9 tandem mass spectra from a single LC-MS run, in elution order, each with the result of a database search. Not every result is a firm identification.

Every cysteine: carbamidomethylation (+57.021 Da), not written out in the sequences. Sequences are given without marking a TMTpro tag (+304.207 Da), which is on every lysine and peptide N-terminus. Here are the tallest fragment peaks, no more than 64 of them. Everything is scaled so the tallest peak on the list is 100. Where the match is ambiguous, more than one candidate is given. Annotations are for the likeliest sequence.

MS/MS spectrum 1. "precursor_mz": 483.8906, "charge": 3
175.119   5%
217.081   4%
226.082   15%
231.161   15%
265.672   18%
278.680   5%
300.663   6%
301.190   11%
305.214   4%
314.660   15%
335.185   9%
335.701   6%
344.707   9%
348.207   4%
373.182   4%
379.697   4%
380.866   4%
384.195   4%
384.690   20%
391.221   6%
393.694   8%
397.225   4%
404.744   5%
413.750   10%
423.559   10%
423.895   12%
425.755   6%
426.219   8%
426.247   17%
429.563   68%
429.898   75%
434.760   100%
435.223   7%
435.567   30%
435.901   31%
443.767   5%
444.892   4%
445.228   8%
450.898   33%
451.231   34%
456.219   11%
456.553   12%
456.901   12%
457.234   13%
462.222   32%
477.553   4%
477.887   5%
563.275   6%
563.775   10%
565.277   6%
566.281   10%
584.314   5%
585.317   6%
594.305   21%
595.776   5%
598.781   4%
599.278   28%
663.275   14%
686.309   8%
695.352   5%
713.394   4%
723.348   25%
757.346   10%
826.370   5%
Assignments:
* 217.081 = y2-CH4SO
* 231.161 = b1++
* 265.672 = b2-H3PO4++
* 301.190 = b3-H3PO4++
* 305.214 = whole tag
* 314.660 = b2++
* 344.707 = b4-H3PO4++
* 373.182 = y3-CH4SO
* 384.690 = b4-H2O++
* 393.694 = b4++
* 450.898 = precursor-H3PO4+++
* 451.231 = precursor-H3PO4+++ 13C
* 462.222 = precursor-CH4SO+++
* 477.553 = precursor-H2O+++
* 477.887 = precursor-NH3+++
* 599.278 = y5-CH4SO
* 663.275 = y5
* 686.309 = y6-CH4SO
* 757.346 = y7-CH4SO
Interpretation: RS(+79.97)ASPERM(+15.99)D selected as M+1 (highly likely)
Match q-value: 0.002; Protein match: Serine/arginine-rich splicing factor 7 (SRSF7, Q16629); Neutral mass: 1448.650 Da (M+1 peak)

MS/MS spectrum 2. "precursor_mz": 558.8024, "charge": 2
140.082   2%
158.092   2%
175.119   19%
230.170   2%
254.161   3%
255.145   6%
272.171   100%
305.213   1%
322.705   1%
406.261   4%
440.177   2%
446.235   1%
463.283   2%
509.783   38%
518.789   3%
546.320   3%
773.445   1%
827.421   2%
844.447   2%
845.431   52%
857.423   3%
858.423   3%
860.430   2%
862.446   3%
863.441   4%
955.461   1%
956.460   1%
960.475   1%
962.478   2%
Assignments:
* 158.092 = y1-NH3
* 175.119 = y1
* 254.161 = y2-H2O
* 255.145 = y2-NH3
* 272.171 = y2
* 305.213 = whole tag
* 406.261 = b1
* 463.283 = b2
* 546.320 = b3
* 827.421 = b6-H2O
* 845.431 = b6
Interpretation: TGT(-18.01)PSDPR (about even); TGTPS(-18.01)DPR (less likely)
Localization is not certain.
Protein match: Catenin delta-1 (CTNND1, O60716); Neutral mass: 1115.590 Da

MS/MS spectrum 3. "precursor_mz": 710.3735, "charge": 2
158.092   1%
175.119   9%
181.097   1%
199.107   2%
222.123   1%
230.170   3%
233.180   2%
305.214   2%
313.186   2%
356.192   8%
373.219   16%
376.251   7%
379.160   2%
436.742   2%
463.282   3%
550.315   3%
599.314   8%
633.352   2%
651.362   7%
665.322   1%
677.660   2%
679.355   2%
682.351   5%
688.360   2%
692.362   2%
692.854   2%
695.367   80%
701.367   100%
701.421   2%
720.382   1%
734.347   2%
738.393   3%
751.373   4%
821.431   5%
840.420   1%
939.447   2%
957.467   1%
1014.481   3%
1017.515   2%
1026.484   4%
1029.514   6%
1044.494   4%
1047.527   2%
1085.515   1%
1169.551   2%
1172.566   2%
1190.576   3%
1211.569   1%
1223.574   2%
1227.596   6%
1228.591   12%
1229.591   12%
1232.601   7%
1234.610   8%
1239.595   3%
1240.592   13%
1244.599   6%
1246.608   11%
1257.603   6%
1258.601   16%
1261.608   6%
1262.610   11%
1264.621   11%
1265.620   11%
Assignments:
* 158.092 = y1-NH3
* 175.119 = y1
* 181.097 = int(T(-18.01)P)
* 199.107 = int(PT)
* 305.214 = whole tag
* 356.192 = y3-NH3
* 373.219 = y3
* 376.251 = b1
* 463.282 = b2
* 550.315 = b3
* 599.314 = y5
* 633.352 = b4-H2O
* 651.362 = b4
* 665.322 = y6-NH3
* 682.351 = y6
* 701.367 = precursor-H2O++
* 720.382 = b5-H2O
* 738.393 = b5
* 751.373 = y7-H2O
* 821.431 = b6
* 939.447 = y9-H2O
* 957.467 = y9
* 1026.484 = y10-H2O
* 1029.514 = b8-H2O
* 1044.494 = y10
* 1047.527 = b8
Interpretation: ASSTST(-18.01)PEPTR (highly likely)
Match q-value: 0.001; Protein match: Protein enabled homolog (ENAH, Q8N8S7); Neutral mass: 1418.732 Da

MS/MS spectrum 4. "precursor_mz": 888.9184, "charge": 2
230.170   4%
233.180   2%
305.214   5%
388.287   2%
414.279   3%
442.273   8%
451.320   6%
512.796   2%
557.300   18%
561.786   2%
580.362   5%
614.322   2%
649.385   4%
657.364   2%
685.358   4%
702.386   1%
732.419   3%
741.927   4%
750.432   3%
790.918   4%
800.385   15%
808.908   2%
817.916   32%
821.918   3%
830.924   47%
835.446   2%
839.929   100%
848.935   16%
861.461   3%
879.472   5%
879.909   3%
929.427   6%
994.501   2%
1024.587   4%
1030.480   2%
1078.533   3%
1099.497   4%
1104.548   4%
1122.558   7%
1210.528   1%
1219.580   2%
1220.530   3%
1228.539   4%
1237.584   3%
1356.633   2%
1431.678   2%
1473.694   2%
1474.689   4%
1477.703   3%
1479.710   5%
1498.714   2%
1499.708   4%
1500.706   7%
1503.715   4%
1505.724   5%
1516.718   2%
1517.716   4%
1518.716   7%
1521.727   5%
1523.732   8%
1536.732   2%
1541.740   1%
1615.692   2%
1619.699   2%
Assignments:
* 305.214 = whole tag
* 414.279 = a1
* 442.273 = b1
* 451.320 = y1
* 557.300 = b2
* 561.786 = y8-H3PO4++
* 580.362 = y2
* 614.322 = b3
* 649.385 = y3-H3PO4
* 657.364 = a4
* 685.358 = b4
* 750.432 = y4-H3PO4
* 800.385 = b5
* 839.929 = precursor-H3PO4++
* 879.472 = y5-H3PO4
* 879.909 = precursor-H2O++
* 929.427 = b6
* 994.501 = y6-H3PO4
* 1030.480 = b7
* 1099.497 = b8-H3PO4
* 1122.558 = y8-H3PO4
* 1220.530 = y8
* 1228.539 = b9-H3PO4
* 1237.584 = y9-H3PO4
Interpretation: HDGADETS(+79.97)EK (almost certain)
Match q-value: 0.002; Protein match: Isoform 2 of Protein SET (SET, Q01105-2); Neutral mass: 1775.822 Da

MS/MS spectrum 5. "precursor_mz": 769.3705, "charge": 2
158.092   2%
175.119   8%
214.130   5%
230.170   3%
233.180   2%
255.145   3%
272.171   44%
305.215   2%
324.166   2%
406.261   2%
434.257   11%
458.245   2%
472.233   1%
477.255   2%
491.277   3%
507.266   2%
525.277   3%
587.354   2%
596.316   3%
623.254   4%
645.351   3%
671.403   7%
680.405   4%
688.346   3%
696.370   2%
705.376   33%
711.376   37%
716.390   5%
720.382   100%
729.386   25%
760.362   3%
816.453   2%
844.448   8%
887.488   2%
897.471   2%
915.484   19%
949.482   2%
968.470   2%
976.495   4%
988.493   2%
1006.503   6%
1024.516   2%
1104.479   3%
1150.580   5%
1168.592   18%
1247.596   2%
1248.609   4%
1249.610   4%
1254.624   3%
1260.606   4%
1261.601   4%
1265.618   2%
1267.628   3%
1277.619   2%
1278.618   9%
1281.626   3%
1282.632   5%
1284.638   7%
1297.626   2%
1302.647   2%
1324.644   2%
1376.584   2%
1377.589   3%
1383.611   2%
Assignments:
* 158.092 = y1-NH3
* 175.119 = y1
* 255.145 = y2-NH3
* 272.171 = y2
* 305.215 = whole tag
* 406.261 = a1
* 434.257 = b1
* 491.277 = b2
* 525.277 = y5-H3PO4
* 596.316 = y6-H3PO4
* 623.254 = y5
* 645.351 = b4
* 716.390 = b5
* 720.382 = precursor-H3PO4++
* 760.362 = precursor-H2O++
* 816.453 = a6
* 844.448 = b6
* 887.488 = a7
* 897.471 = b7-H2O
* 915.484 = b7
* 949.482 = y10-H3PO4
* 1006.503 = y11-H3PO4
* 1104.479 = y11
* 1168.592 = b10-H3PO4
Interpretation: EGPGAQAPSS(+79.97)PR (highly likely)
Protein match: Alpha-taxilin (TXLNA, P40222); Neutral mass: 1536.726 Da

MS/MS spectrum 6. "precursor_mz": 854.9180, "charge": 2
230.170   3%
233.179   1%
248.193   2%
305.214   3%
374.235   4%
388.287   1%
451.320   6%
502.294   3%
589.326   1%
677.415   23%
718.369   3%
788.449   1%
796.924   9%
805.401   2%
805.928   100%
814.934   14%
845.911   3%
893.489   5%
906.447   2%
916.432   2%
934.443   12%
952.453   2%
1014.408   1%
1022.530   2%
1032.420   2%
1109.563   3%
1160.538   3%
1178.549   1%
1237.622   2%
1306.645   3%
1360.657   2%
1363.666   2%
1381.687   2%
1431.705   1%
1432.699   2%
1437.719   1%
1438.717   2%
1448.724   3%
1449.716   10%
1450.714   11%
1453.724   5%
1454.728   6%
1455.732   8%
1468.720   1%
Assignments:
* 305.214 = whole tag
* 451.320 = y1
* 502.294 = b2-H3PO4
* 589.326 = b3-H3PO4
* 677.415 = y3
* 718.369 = b4-H3PO4
* 788.449 = y4-H2O
* 805.401 = b5-H3PO4
* 805.928 = precursor-H3PO4++
* 845.911 = precursor-H2O++
* 893.489 = y5
* 934.443 = b6-H3PO4
* 1014.408 = b6-H2O
* 1022.530 = y6
* 1032.420 = b6
* 1109.563 = y7
* 1160.538 = b8-H3PO4
* 1237.622 = y8
Interpretation: S(+79.97)QSESEPEK (almost certain)
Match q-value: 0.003; Protein match: Multiple PDZ domain protein (MPDZ, O75970); Neutral mass: 1707.821 Da

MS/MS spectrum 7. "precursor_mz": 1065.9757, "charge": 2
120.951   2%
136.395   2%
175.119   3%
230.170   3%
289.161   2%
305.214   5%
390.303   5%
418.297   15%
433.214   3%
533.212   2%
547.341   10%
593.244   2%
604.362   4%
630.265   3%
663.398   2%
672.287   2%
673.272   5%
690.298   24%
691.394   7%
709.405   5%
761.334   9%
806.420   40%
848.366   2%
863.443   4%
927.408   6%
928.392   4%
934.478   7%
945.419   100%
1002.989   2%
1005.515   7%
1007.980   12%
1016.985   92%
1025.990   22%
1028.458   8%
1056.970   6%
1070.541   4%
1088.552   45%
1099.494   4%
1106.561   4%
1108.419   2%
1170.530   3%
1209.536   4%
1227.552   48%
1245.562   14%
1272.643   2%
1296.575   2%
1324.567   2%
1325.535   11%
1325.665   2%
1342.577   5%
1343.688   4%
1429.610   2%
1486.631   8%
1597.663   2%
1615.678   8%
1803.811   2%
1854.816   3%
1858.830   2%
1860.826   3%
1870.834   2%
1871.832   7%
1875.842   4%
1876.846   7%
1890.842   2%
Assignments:
* 175.119 = y1
* 289.161 = y3
* 305.214 = whole tag
* 390.303 = a1
* 418.297 = b1
* 433.214 = y5
* 547.341 = b2
* 593.244 = y6
* 604.362 = b3
* 672.287 = y7-H2O
* 673.272 = y7-NH3
* 690.298 = y7
* 761.334 = y8
* 848.366 = y9
* 927.408 = y10-H2O
* 928.392 = y10-NH3
* 945.419 = y10
* 1016.985 = precursor-H3PO4++
* 1028.458 = y11-H2O
* 1056.970 = precursor-H2O++
* 1088.552 = b9-H3PO4
* 1099.494 = y12-H2O
* 1170.530 = y13-H2O
* 1227.552 = y14-H2O
* 1245.562 = y14
* 1272.643 = b11-H3PO4
* 1342.577 = y15-H2O
* 1429.610 = y16-H3PO4
* 1486.631 = y17-H3PO4
* 1615.678 = y18-H3PO4
Interpretation: IEGS(+79.97)N(+0.98)GAATPSAPCGSGGR (highly likely)
Protein match: SRC kinase signaling inhibitor 1 (SRCIN1, Q9C0H9); Neutral mass: 2129.937 Da

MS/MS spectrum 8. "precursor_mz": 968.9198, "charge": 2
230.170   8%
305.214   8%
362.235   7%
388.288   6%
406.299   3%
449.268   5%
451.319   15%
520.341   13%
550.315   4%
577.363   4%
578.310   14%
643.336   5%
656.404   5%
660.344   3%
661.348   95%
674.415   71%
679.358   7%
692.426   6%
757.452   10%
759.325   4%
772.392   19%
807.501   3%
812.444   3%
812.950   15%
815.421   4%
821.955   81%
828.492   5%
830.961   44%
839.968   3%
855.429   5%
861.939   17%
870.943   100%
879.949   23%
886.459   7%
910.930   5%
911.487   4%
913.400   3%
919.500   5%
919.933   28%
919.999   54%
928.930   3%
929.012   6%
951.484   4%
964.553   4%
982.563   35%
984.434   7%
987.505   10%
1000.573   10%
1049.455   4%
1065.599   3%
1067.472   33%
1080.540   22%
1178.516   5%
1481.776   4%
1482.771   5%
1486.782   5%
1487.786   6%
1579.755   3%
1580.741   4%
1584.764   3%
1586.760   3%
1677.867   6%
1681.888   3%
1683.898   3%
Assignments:
* 305.214 = whole tag
* 362.235 = b1
* 449.268 = b2
* 451.319 = y1
* 520.341 = y2-H3PO4
* 550.315 = a3
* 577.363 = y3-H3PO4
* 578.310 = b3
* 661.348 = b4-H3PO4
* 674.415 = y4-H3PO4
* 759.325 = b4
* 772.392 = y4
* 815.421 = b6-H3PO4
* 855.429 = y5-H3PO4
* 886.459 = b7-H3PO4
* 913.400 = b6
* 919.933 = precursor-H3PO4++
* 984.434 = b7
* 1067.472 = b8-H3PO4
* 1080.540 = y8-H3PO4
* 1178.516 = y8
Interpretation: GSET(+79.97)PGAT(+79.97)PGS(+79.97)K (almost certain)
Protein match: Splicing factor 3B subunit 1 (SF3B1, O75533); Neutral mass: 1935.825 Da

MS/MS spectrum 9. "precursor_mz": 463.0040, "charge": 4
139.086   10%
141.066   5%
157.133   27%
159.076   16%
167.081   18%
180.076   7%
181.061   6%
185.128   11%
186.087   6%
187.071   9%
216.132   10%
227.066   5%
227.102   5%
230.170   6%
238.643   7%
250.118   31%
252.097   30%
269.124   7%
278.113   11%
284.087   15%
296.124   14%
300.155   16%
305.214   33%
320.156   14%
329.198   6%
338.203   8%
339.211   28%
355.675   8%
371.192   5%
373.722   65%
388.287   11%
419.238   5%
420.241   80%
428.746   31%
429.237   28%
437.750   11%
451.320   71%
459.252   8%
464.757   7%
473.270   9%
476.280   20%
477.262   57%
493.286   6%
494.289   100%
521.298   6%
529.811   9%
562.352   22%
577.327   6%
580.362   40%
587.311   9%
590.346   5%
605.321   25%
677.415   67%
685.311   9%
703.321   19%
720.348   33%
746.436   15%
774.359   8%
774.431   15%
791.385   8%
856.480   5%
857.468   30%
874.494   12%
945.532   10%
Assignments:
* 139.086 = int(S(-18.01)P-CO)
* 157.133 = int(AI-CO)
* 159.076 = int(DA-CO)
* 167.081 = int(S(-18.01)P)
* 185.128 = int(AI)
* 186.087 = int(GQ)
* 187.071 = int(DA)
* 227.102 = int(PE)
* 269.124 = int(AQS(-18.01))
* 278.113 = int(S(-18.01)PE-H2O)
* 296.124 = int(S(-18.01)PE)
* 300.155 = int(DAI)
* 305.214 = whole tag
* 339.211 = y3++
* 371.192 = int(DAIA)
* 373.722 = y4++
* 420.241 = b1
* 428.746 = y5-H2O++
* 429.237 = y5-NH3++
* 437.750 = y5++
* 451.320 = y1
* 459.252 = b2-H2O
* 464.757 = y6-NH3++
* 473.270 = y6++
* 477.262 = b2
* 521.298 = y7-NH3++
* 529.811 = y7++
* 562.352 = y2-H2O
* 577.327 = a3
* 580.362 = y2
* 587.311 = b3-H2O
* 605.321 = b3
* 677.415 = y3
* 703.321 = b4-NH3
* 720.348 = b4
* 746.436 = y4
* 774.359 = b5-NH3
* 791.385 = b5
* 856.480 = y5-H2O
* 857.468 = y5-NH3
* 874.494 = y5
* 945.532 = y6
Interpretation: DGQDAIAQS(-18.01)PEK (highly likely)
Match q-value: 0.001; Protein match: SAFB-like transcription modulator (SLTM, Q9NWH9); Neutral mass: 1847.987 Da

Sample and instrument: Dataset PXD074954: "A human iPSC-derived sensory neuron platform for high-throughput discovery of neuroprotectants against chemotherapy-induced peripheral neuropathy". Sample species: Homo sapiens. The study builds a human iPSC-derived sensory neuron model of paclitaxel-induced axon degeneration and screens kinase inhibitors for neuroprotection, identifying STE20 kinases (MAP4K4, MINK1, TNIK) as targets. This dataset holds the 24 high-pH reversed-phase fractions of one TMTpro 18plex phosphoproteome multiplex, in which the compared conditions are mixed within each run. Sample details: run type: fraction series; extract: Fe-NTA phosphopeptide enrichment; fraction: 7. Peptides were produced with trypsin as the protease. The spectra come from Orbitrap Ascend, and fragmentation was by HCD.